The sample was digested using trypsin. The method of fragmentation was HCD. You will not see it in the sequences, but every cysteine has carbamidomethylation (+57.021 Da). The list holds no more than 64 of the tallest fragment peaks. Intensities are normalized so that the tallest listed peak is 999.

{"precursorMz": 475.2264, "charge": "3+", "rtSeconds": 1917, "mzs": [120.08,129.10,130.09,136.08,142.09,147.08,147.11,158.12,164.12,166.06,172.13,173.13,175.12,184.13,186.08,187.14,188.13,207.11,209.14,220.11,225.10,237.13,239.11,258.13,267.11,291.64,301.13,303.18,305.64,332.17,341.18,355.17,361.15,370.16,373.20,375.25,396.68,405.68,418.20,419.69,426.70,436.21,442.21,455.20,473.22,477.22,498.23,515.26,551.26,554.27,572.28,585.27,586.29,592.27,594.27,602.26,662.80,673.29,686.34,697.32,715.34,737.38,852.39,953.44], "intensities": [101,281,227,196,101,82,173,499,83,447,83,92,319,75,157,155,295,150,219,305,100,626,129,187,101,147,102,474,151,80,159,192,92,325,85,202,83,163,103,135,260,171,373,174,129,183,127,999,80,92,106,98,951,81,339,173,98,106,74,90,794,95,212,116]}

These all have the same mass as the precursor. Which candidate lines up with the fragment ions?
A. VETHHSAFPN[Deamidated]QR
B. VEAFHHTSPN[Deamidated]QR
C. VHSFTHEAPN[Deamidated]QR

Candidate C: VHSFTHEAPN[Deamidated]QR.

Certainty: probable, 90%
Close rivals: VHSFTHEAPNQ[Deamidated]R (outside chance, 10%)
Annotated peaks (first sequence): 120.08 = imm F | 175.12 = y1 | 209.14 = a2 | 225.10 = internal HS | 237.13 = b2 | 239.11 = internal TH | 258.13 = y4²⁺ | 267.11 = internal HE | 303.18 = y2 | 355.17 = b6²⁺ | 418.20 = y3 | 419.69 = b7²⁺ | 426.70 = y7²⁺ | 442.21 = y11³⁺ | 473.22 = internal HSFT | 477.22 = y8²⁺ | 498.23 = y4-NH3 | 515.26 = y4 | 554.27 = b5-H2O | 572.28 = b5 | 585.27 = y10-H2O²⁺ | 586.29 = y5 | 594.27 = y10²⁺ | 662.80 = y11²⁺ | 697.32 = y6-H2O | 715.34 = y6 | 852.39 = y7 | 953.44 = y8